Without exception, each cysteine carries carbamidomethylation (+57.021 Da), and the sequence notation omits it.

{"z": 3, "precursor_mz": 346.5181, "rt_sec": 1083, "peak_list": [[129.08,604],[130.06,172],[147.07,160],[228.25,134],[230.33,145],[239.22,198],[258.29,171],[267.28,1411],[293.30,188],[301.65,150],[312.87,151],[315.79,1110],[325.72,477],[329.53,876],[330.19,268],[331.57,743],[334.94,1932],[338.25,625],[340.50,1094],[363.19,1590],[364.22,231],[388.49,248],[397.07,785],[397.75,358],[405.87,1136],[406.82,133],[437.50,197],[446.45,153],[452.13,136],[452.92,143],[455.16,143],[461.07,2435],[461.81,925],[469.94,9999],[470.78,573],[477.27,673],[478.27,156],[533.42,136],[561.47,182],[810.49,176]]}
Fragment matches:
- 363.19: y3
- 477.27: y4
- 405.87: y6²⁺
- 469.94: y7²⁺
- 338.25: b5²⁺
- 129.08: y1-H2O
- 461.07: y7-H2O²⁺ or y7-NH3²⁺
- 340.50: precursor-H2O³⁺
- 364.22: y3 13C
- 478.27: y4 13C
Suggested sequence: VKWFNSEK 99%
Modified residues: none
Matched intensity: 60%
Bond coverage: 4 of 7
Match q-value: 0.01
Protein's organism: Bacillus subtilis
Observed mass: 1036.532 Da
Residues whose order the peaks leave open: W3-F4, S6-K8

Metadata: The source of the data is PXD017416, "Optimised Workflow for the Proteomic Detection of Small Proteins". The specimen is from Bacillus subtilis subsp. subtilis str. 168. The protein sample was treated with trypsin for digestion. Fragmentation | CID. Fragment tolerance: 0.5 m/z.